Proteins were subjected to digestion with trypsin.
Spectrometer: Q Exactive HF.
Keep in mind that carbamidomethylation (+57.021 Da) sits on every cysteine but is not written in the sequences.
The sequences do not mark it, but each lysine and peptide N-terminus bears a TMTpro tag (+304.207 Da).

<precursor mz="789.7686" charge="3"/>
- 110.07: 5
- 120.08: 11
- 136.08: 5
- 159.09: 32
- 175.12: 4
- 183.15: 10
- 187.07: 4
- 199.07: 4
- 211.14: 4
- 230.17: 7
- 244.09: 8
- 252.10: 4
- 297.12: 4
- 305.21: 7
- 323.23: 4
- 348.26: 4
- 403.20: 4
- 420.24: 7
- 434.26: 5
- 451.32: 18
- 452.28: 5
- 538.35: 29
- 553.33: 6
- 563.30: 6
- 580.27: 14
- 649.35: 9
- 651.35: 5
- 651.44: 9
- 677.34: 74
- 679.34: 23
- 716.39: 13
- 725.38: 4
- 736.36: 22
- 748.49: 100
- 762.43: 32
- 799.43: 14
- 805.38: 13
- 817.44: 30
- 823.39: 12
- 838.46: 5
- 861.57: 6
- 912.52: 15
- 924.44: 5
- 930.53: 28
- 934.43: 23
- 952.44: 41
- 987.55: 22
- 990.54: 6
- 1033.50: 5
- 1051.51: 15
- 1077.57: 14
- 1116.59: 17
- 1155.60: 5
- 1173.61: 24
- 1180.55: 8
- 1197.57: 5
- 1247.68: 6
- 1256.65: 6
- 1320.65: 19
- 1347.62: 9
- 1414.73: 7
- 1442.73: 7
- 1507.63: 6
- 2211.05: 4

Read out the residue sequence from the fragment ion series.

Precursor: m/z 789.7686; charge: 3+; neutral mass: 2366.284 Da.

y series (read from the C-terminus; start 19.018, water plus a proton):
y1 451.32: +432.30 = K(+304.21)
y2 538.35: +87.03 = S
y3 651.44: +113.09 = L/I
y4 748.49: +97.05 = P
y5 861.57: +113.08 = L/I
From the last y ion to the intact peptide (MH+): 1505.72 = an unassigned stretch

For the b series, read from the N-terminus and start from a proton (1.007):
b1 452.28: +451.27 = F with the terminal +304.21
b2 553.33: +101.05 = T
b3 716.39: +163.06 = Y
b4 817.44: +101.05 = T
b5 930.53: +113.09 = L/I
b6 987.55: +57.02 = G
b7 1116.59: +129.04 = E
b8 1173.61: +57.02 = G
b9 1320.65: +147.04 = M(+15.99)

From b 1320.65, y 861.57 and the neutral mass: 186.08 = W

Matched peptide: FTYTLGEGM[+15.9949]WLPLSK. Calculated mass: 2366.284 Da. Telling L from I takes more than these masses.

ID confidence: confident, 99%
Peak labels: 120.08 = imm. F, 136.08 = imm. Y, 159.09 = imm. W, 183.15 = int LP-CO, 187.07 = int GE, 211.14 = int LP, 244.09 = int GEG, 305.21 = whole tag, 451.32 = y1, 452.28 = b1, 538.35 = y2, 553.33 = b2, 651.44 = y3, 716.39 = b3, 748.49 = y4, 799.43 = b4-H2O, 817.44 = b4, 861.57 = y5, 912.52 = b5-H2O, 930.53 = b5, 987.55 = b6, 1116.59 = b7, 1155.60 = b8-H2O, 1173.61 = b8, 1256.65 = b9-CH4SO, 1320.65 = b9, 1442.73 = b10-CH4SO